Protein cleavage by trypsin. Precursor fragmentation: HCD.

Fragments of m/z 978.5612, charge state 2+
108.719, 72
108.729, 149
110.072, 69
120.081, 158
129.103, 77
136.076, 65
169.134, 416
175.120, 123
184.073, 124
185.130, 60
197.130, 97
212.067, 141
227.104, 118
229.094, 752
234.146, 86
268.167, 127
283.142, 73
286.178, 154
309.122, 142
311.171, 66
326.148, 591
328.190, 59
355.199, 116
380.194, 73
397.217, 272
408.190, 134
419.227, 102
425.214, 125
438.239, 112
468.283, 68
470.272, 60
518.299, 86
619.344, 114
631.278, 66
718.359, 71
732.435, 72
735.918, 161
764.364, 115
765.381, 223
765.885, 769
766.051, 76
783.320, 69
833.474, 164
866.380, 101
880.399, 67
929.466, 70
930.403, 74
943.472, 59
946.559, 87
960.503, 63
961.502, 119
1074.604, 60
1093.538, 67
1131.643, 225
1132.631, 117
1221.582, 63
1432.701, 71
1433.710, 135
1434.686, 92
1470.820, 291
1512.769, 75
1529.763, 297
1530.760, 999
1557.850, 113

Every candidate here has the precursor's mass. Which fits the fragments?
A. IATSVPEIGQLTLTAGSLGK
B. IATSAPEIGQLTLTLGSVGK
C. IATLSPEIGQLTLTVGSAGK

Choose C, IATLSPEIGQLTLTVGSAGK.

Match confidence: confident, 99%
Assigned peaks: y1-H2O = 129.10, b2 = 185.13, b3-H2O = 268.17, b3 = 286.18, y5 = 419.23, b5-H2O = 468.28, y6 = 518.30, y7 = 619.34, y8 = 732.44, y15^2 = 735.92, y9 = 833.47, y10 = 946.56, y11 = 1074.60, y12 = 1131.64, y15 = 1470.82, y16 = 1557.85
Further peaks fit a co-eluting peptide: NNPVPPELTLDYYGFSK/2 at m/z 977.49, with b2 = 229.09, y2 = 234.15, b3 = 326.15, b4 = 425.21, y4 = 438.24, y6 = 764.36, y12 = 1432.70, y13 = 1529.76